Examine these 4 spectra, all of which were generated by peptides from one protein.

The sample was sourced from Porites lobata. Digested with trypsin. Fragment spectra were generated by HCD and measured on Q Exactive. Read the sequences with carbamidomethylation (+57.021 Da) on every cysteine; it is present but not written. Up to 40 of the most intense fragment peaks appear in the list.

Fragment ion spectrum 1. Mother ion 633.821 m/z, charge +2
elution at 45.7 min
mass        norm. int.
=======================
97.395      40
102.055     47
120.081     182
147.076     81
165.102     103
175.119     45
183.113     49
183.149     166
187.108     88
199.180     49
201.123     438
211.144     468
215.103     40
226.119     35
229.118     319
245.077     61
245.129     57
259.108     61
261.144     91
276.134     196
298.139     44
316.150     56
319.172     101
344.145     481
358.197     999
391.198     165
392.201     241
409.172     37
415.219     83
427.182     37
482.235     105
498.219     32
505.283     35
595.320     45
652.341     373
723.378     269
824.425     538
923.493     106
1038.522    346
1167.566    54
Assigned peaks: y1 175.119, y3 319.172, y4 482.235, y5 595.320, y6 652.341, y7 723.378, y8 824.425, y9 923.493, y10 1038.522, y11 1167.566, b2 229.118, b3 344.145, a2 201.123, a3 316.150, DV-CO internal 187.108, DV internal 215.103, ED internal 245.077, GLYG internal 391.198, Imm-E 102.055
Call: VEDVTAGLYGSR - 99%

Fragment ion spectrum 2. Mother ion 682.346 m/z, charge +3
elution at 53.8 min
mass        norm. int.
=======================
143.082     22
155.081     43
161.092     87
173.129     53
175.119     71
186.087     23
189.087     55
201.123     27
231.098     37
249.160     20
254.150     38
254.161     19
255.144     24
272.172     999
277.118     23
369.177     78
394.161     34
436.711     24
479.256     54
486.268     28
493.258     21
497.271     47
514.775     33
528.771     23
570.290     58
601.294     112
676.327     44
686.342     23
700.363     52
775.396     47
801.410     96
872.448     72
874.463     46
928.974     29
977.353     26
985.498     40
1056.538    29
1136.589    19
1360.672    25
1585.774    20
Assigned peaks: y1 175.119, y2 272.172, y4 486.268, y5 601.294, y6 700.363, y7 801.410, y8 872.448, y12 1360.672, y17^2 928.974, b2 189.087, y2-H2O 254.161, y2-NH3 255.144, y14-H2O 1585.774, a2 161.092, PG internal 155.081, TV-CO internal 173.129, TV internal 201.123, PGV internal 254.150, PGVD internal 369.177, PGVDK internal 497.271
Call: TSPGVDKPDYLATVDVDPR - 99%

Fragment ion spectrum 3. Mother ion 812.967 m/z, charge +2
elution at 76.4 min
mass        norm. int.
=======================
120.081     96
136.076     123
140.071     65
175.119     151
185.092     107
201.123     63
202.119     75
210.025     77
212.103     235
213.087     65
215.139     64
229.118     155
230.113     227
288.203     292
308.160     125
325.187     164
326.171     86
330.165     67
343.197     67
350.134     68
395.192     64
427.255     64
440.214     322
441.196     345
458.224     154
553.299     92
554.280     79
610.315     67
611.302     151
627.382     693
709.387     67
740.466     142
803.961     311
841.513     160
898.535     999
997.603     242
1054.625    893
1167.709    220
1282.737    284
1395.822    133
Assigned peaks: y1 175.119, y2 288.203, y5 627.382, y6 740.466, y7 841.513, y8 898.535, y9 997.603, y10 1054.625, y11 1167.709, y12 1282.737, y13 1395.822, b2 230.113, b3 343.197, b4 458.224, b2-H2O 212.103, b2-NH3 213.087, b3-H2O 325.187, b3-NH3 326.171, b4-H2O 440.214, b4-NH3 441.196, b5-H2O 553.299, b5-NH3 554.280, b6-H2O 610.315, b6-NH3 611.302, b7-H2O 709.387, a2 202.119, prec-H2O^2 803.961, ID-CO internal 201.123, TI internal 215.139, ID internal 229.118, TID internal 330.165
Call: QTIDLGVGTIPLEIR - 99%

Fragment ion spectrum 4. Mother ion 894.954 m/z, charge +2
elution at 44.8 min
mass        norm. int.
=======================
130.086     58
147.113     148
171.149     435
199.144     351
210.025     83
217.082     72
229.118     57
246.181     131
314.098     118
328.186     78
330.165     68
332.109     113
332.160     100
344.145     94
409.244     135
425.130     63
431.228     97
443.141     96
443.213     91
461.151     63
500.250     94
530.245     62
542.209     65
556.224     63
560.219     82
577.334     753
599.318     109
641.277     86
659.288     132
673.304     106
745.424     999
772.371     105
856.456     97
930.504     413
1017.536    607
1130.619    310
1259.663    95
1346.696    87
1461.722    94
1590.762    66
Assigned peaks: y1 147.113, y2 246.181, y3 409.244, y5 577.334, y7 745.424, y9 930.504, y10 1017.536, y11 1130.619, y12 1259.663, y13 1346.696, y14 1461.722, y15 1590.762, b2 199.144, b3 328.186, b4 443.213, b5 530.245, b6 659.288, b7 772.371, y1-NH3 130.086, y8-NH3 856.456, b6-H2O 641.277, a2 171.149, SE internal 217.082, VE internal 229.118, EDS-H2O internal 314.098, SEL internal 330.165, EDS internal 332.109, PAY internal 332.160, VED internal 344.145, PAYV internal 431.228, EDSE internal 461.151, PAPAY internal 500.250, PAPAYV internal 599.318
Call: VVEDSELSGQPAPAYVK - 99%

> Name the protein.
BHLH domain-containing protein (PLOB_00025337, A0ABN8MWH9).

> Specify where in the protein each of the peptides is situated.
TSPGVDKPDYLATVDVDPR (727-745), VEDVTAGLYGSR (908-919), QTIDLGVGTIPLEIR (932-946), VVEDSELSGQPAPAYVK (1055-1071).

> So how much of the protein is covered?
63/1172 residues (5%).